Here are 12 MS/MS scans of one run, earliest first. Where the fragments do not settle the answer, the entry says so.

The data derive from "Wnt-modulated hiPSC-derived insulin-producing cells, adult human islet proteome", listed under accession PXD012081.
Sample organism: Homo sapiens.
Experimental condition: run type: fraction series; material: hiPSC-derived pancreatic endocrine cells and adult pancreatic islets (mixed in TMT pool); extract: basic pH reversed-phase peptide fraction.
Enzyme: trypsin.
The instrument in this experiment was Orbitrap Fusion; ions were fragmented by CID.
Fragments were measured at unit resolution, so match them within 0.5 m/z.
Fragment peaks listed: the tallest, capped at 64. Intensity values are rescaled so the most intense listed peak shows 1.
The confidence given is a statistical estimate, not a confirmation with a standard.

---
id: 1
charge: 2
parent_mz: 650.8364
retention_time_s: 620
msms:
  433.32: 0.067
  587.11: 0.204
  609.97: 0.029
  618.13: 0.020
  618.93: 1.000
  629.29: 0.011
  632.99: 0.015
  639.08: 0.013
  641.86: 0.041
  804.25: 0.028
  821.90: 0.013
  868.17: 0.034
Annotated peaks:
- y2, 433.32
- y4, 618.93
- p-H2O²⁺, 641.86
- b6, 868.17
Peptide candidates:
#1 (tmt)-TM(ox)GM(ox)ADGK(tmt): very likely
Calculated monoisotopic mass: 1299.6569 Da

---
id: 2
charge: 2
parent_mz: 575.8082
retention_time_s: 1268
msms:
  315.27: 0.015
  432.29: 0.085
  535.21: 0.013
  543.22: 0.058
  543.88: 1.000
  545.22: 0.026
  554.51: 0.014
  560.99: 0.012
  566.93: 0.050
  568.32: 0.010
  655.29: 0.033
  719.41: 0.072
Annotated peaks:
- a1, 315.27
- y4, 432.29
- p-H2O²⁺, 566.93
- b4, 719.41
Peptide candidates:
#1 (tmt)-IM(ox)NDLSGR: toss-up

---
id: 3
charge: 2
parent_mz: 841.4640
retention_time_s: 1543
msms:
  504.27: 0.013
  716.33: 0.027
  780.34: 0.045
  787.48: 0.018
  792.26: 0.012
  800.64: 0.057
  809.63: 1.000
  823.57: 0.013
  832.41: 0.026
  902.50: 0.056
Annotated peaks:
- y4, 504.27
- y6, 780.34
- b3, 787.48
- p-H2O²⁺, 832.41
- b4, 902.50
Peptide candidates:
#1 (tmt)-SLK(tmt)DM(ox)EESIR: very likely
Calculated monoisotopic mass: 1680.9122 Da

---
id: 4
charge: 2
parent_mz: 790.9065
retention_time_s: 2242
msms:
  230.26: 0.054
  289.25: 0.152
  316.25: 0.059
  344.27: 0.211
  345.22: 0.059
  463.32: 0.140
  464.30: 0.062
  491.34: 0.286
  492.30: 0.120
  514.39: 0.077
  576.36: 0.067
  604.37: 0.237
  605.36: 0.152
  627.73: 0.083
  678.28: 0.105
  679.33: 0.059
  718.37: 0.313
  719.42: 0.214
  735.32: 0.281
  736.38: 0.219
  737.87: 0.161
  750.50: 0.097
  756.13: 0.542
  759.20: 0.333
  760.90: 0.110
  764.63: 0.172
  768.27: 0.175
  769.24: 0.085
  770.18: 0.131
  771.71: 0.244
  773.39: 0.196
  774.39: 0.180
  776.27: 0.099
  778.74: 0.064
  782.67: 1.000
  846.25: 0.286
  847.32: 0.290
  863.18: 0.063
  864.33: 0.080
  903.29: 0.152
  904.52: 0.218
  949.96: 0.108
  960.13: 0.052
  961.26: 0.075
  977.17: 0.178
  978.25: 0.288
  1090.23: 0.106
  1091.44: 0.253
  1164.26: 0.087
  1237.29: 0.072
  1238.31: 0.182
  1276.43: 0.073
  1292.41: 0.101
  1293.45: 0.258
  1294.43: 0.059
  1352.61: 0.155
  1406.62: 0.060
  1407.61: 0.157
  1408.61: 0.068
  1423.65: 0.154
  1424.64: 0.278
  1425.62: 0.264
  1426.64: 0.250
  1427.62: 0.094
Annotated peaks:
- y2, 289.25
- a1, 316.25
- b1, 344.27
- a2, 463.32
- b2, 491.34
- b2+i, 492.30
- a3, 576.36
- b3, 604.37
- y5, 678.28
- y5+i, 679.33
- b4, 718.37
- y6, 735.32
- b5 or y7-NH3, 846.25
- y7, 863.18
- b6, 903.29
- b10, 1406.62
Peptide candidates:
#1 (tmt)-NFINQGPYENR: near certain
Calculated monoisotopic mass: 1579.7946 Da

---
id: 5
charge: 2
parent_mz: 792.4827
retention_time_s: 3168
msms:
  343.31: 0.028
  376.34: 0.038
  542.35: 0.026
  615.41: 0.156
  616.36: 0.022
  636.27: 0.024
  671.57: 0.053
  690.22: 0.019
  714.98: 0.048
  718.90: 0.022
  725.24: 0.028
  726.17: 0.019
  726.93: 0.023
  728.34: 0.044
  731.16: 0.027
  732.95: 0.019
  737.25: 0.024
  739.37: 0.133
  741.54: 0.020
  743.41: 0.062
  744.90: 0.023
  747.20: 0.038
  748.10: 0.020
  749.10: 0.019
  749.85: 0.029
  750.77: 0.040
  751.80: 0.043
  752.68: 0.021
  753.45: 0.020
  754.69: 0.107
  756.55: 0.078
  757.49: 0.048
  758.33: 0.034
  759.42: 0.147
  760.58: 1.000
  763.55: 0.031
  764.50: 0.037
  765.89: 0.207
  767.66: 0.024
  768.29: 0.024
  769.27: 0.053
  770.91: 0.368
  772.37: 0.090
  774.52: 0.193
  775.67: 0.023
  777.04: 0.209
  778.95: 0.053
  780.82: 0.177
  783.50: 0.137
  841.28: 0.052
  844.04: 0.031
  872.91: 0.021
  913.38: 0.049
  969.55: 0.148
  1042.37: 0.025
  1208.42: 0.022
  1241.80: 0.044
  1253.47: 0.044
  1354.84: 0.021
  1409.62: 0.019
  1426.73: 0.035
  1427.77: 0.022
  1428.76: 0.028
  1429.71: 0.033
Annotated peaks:
- b1, 343.31
- y1, 376.34
- b3, 542.35
- y4, 615.41
- y4+i, 616.36
- b5, 728.34
- y5, 743.41
- p-H2O²⁺, 783.50
- b6, 841.28
- b7, 969.55
- y10, 1241.80
Peptide candidates:
#1 (tmt)-LAQEGLQPAAK(tmt): very likely
Calculated monoisotopic mass: 1582.9448 Da

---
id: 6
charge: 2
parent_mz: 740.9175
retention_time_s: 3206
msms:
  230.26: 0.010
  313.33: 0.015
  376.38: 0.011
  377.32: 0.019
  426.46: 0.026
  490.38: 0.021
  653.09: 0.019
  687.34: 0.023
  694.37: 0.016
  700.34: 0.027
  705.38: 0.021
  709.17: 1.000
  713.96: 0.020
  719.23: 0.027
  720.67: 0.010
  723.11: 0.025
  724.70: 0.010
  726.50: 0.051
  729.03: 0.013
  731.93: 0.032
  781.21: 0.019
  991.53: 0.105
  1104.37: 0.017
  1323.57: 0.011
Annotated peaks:
- b2, 490.38
- b4, 700.34
- p-H2O²⁺, 731.93
- y7, 991.53
Peptide candidates:
#1 (tmt)-M(ox)LPISGTC(cam)K(tmt): very likely
Calculated monoisotopic mass: 1479.8195 Da

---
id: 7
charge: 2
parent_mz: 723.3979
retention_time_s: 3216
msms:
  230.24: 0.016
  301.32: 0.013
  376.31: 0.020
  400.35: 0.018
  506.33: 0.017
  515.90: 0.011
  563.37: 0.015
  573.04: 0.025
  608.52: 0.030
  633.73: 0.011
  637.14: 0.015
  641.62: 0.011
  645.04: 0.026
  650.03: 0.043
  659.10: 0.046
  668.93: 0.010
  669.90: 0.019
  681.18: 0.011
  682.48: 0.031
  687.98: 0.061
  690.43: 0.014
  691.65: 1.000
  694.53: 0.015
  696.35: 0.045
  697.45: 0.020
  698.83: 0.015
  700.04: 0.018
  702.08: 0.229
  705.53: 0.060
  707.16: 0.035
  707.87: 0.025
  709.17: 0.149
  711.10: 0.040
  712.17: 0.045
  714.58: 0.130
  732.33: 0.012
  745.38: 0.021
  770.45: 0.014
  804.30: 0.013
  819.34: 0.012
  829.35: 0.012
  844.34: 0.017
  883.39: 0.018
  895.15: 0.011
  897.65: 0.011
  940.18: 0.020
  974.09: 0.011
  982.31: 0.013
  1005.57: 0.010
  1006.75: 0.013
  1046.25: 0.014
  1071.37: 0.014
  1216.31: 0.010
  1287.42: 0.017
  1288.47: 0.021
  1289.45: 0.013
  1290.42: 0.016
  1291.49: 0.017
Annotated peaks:
- y3-H2O, 691.65
- y3, 709.17
- p-H2O²⁺, 714.58
Peptide candidates:
#1 (tmt)-AVYSSWM(ox)K(tmt): very likely
Calculated monoisotopic mass: 1444.7790 Da

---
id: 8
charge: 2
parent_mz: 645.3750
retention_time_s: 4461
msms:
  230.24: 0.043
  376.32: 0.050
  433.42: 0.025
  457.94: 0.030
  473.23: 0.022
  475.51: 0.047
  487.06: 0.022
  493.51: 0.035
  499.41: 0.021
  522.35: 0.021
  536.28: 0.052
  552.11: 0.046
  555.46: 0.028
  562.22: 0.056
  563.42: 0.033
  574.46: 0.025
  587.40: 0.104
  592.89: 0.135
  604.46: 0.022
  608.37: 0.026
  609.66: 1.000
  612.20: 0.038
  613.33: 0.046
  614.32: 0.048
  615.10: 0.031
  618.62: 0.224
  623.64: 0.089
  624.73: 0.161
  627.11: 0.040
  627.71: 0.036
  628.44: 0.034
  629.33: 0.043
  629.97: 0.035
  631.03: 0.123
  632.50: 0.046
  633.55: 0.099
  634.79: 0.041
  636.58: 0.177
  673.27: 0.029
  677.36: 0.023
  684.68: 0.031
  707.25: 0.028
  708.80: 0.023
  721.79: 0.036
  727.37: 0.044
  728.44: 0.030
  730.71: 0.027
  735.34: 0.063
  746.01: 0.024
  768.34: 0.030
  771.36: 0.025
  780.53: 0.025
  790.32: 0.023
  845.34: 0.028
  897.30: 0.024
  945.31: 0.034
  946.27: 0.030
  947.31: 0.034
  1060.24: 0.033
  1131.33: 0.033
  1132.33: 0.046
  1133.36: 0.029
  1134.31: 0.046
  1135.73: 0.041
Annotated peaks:
- b2, 522.35
- y5, 555.46
- a3, 608.37
- p-H2O²⁺, 636.58
- b4, 735.34
- y7, 768.34
Peptide candidates:
#1 (tmt)-YENVPLIGR: very likely
Calculated monoisotopic mass: 1288.7342 Da

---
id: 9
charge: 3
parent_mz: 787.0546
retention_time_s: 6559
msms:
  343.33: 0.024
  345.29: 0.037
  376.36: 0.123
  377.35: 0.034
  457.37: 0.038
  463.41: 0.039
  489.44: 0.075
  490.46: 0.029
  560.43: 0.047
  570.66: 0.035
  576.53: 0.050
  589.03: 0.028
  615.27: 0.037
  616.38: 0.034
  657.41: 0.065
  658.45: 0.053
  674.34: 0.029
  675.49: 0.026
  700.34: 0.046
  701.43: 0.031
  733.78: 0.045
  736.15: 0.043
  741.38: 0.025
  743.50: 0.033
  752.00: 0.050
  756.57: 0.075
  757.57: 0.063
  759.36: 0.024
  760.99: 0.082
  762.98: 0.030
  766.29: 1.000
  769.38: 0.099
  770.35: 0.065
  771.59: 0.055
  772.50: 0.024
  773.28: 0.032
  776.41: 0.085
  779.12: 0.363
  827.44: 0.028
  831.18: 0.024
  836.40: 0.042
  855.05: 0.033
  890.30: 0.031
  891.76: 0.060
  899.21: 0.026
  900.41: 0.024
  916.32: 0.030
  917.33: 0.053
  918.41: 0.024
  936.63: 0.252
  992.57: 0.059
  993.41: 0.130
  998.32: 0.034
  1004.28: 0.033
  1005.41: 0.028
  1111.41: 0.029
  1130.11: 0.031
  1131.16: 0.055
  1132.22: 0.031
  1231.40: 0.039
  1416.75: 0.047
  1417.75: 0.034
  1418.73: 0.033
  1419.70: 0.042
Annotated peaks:
- y1, 376.36
- y1+i, 377.35
- y2, 489.44
- y2+i, 490.46
- y3, 560.43
- b5, 700.34
- a6, 769.38
- y5, 776.41
- b17²⁺, 992.57
Peptide candidates:
#1 (ac)-M(ox)ERPQPDSMPQDLSEALK(tmt): very likely
#2 (ac)-MERPQPDSM(ox)PQDLSEALK(tmt): long shot
Calculated monoisotopic mass: 2358.1398 Da

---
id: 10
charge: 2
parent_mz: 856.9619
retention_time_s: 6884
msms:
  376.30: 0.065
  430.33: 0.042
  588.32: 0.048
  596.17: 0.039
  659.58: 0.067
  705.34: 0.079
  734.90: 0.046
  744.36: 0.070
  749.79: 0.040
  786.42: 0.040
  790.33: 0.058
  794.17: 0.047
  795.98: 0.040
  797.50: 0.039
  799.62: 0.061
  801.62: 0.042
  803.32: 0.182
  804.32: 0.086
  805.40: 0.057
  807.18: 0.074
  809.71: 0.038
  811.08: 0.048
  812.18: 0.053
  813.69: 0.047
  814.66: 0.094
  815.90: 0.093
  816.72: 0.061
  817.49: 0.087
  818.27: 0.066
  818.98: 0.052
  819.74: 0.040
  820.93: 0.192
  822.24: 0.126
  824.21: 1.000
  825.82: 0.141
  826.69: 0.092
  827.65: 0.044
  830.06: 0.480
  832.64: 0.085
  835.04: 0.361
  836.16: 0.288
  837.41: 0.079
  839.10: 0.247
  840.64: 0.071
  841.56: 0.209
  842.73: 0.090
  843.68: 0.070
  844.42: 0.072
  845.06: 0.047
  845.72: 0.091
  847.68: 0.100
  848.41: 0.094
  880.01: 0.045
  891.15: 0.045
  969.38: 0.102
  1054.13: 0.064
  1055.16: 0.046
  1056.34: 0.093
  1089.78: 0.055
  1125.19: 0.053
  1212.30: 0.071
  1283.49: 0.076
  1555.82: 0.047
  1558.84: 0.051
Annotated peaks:
- b2, 430.33
- b4, 588.32
- y7, 744.36
- a6, 794.17
- b6, 822.24
- p-H2O²⁺, 847.68
- b7, 969.38
- b8, 1056.34
- y12, 1283.49
Peptide candidates:
#1 (tmt)-SIASAYFSPLTGNR: very likely
Calculated monoisotopic mass: 1711.9096 Da

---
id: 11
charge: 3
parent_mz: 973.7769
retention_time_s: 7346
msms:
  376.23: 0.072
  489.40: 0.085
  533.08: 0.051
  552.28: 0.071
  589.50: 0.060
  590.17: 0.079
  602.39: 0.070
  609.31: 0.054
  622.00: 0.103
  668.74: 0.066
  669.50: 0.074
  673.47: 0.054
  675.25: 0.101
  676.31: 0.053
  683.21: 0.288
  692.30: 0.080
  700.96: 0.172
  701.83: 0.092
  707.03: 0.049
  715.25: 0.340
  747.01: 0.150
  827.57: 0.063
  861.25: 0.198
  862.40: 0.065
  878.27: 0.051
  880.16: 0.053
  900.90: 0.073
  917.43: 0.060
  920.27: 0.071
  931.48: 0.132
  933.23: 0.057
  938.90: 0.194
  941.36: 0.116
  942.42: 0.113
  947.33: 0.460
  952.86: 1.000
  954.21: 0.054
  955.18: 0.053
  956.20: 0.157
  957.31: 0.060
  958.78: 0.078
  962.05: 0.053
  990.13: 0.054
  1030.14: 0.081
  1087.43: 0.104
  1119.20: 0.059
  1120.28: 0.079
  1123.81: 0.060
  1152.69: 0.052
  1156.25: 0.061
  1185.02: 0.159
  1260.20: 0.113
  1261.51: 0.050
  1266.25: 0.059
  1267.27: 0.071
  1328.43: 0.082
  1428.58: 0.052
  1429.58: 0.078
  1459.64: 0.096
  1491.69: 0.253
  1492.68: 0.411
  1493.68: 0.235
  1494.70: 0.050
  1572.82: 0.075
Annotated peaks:
- b3, 552.28
- b4, 609.31
- b10²⁺, 622.00
- y6, 675.25
- y6+i, 676.31
- b11²⁺, 715.25
- b13²⁺, 827.57
- y7, 861.25
- y7+i, 862.40
- b14²⁺, 900.90
- b16²⁺, 1030.14
- y19²⁺, 1156.25
- b11, 1428.58
- y12, 1491.69
Peptide candidates:
#1 (tmt)-ANHGPGM(ox)AM(ox)NWPQFEEWSADLNR: very likely
Calculated monoisotopic mass: 2918.3067 Da

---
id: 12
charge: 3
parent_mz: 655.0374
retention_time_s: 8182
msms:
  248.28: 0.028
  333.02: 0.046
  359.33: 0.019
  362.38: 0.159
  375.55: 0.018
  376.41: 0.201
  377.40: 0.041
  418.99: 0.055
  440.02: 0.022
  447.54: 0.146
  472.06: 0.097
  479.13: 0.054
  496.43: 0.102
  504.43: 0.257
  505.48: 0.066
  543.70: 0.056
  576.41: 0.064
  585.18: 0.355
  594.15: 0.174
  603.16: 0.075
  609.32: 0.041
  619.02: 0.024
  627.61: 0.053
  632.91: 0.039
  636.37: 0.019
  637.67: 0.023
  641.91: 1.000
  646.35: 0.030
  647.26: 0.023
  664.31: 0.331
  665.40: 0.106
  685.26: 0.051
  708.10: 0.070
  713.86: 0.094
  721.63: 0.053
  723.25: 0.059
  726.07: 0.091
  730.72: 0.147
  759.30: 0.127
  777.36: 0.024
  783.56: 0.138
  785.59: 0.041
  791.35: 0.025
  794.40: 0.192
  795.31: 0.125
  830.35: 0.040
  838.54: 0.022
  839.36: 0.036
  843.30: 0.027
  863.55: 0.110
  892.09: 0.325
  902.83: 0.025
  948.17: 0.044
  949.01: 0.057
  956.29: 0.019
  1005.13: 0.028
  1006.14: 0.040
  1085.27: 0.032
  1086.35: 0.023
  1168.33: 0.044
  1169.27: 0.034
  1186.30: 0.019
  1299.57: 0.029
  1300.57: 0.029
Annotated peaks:
- y4²⁺, 333.02
- y1, 376.41
- y1+i, 377.40
- y6²⁺, 440.02
- y2, 447.54
- b7²⁺, 479.13
- y3 or y7²⁺, 504.43
- b9-H2O²⁺, 585.18
- b9²⁺, 594.15
- y4, 664.31
- y4+i, 665.40
- b11-H2O²⁺, 721.63
- b11²⁺, 730.72
- b12²⁺ or y12-H2O²⁺, 759.30
- b13-H2O²⁺, 785.59
- b13²⁺ or y13-H2O²⁺, 794.40
Peptide candidates:
#1 (tmt)-QALVSDLETIC(cam)GAK(tmt): near certain
Calculated monoisotopic mass: 1962.0862 Da